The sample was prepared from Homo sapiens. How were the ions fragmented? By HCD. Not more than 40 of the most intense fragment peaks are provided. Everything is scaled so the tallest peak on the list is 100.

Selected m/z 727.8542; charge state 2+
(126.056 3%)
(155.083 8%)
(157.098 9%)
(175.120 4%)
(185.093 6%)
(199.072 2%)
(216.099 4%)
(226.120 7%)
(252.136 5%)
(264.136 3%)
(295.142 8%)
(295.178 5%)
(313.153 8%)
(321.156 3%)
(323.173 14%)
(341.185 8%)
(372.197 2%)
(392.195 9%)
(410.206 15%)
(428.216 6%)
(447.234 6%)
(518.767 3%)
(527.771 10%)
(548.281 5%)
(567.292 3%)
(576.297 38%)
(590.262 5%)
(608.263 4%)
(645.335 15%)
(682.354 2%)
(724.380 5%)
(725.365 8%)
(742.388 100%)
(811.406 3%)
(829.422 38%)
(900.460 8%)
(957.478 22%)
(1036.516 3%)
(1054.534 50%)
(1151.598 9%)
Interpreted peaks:
m/z 175.12: y(1) +R
m/z 447.23: y(4) +GTN
m/z 548.28: y(5) +T
m/z 645.34: y(6) +P
m/z 742.39: y(7) +P
m/z 829.42: y(8) +S
m/z 900.46: y(9) +A
m/z 957.48: y(10) +G
m/z 1054.53: y(11) +P
m/z 527.77: y(11)++
m/z 1151.60: y(12) +P
m/z 576.30: y(12)++
m/z 216.10: b(2) +QS
m/z 724.38: y(7)-H2O
m/z 725.37: y(7)-NH3
m/z 811.41: y(8)-H2O
m/z 1036.52: y(11)-H2O
m/z 518.77: y(11)-H2O++
m/z 567.29: y(12)-H2O++
m/z 199.07: b(2)-NH3
m/z 155.08: int PG
m/z 157.10: int SP-CO
m/z 185.09: int SP
m/z 226.12: int PGA
m/z 252.14: int PPG
m/z 313.15: int PGAS
m/z 323.17: int PPGA
m/z 410.21: int PPGAS
Best hit: QSSPPGASPPTGTNR isolated at M+1, probability 75%; alternatively Q[Deamidated]SSPPGASPPTGTNR, probability 15%
Protein match: Serine/threonine-protein kinase PAK 6 (PAK6, Q9NQU5)